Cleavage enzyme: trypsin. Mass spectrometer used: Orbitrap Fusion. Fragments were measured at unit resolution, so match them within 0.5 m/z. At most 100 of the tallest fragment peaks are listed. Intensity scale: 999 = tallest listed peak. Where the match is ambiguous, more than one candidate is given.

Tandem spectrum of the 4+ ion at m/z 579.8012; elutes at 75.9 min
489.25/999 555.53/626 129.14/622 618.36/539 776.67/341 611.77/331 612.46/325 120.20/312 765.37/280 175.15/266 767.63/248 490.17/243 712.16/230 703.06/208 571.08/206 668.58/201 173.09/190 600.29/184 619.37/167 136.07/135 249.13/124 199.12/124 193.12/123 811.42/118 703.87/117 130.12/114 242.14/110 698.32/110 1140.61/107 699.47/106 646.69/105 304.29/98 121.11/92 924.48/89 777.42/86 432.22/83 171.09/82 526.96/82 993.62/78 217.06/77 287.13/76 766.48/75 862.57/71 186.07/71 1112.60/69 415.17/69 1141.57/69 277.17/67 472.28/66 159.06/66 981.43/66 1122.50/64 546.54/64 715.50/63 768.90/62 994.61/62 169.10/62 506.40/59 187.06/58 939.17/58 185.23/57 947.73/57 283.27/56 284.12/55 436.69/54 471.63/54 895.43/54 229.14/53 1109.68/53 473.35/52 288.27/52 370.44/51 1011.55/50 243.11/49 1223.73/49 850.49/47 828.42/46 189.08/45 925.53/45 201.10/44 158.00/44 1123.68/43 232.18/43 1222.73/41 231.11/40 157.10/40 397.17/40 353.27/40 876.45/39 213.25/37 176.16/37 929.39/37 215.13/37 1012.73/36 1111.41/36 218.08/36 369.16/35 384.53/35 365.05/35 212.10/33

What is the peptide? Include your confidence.
LGLKPDDRVDLISEFEGQER
Confidence: confident
Alternative assignments: n/a

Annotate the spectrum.
175.15 = y1 +R, 304.29 = y2 +E, 432.22 = y3 +Q, 489.25 = y4 +G, 618.36 = y5 +E, 765.37 = y6 +F, 981.43 = y8 +SE, 526.96 = y13+++, 171.09 = b2 +LG, 1109.68 = b10, 555.53 = b10++, 1222.73 = b11 +L, 611.77 = b11++, 668.58 = b12++ +I, 712.16 = b13++ +S, 776.67 = b14++ +E, 157.10 = y1-H2O, 472.28 = y4-NH3, 600.29 = y5-H2O, 876.45 = y7-H2O, 767.63 = b14-H2O++, 120.20 = imm. F, 490.17 = y4 13C, 619.37 = y5 13C, 766.48 = y6 13C

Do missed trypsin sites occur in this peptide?
1, after R8.

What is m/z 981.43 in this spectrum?
The peak at m/z 981.43 belongs to y8, i.e. the last 8 residues (SEFEGQER), charge 1+.

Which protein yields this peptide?
Oxidoreductase alpha (Molybdopterin) subunit (MSMEI_4549, I7FQI9), residues 698 to 717; number of other genes with the same peptide: 1.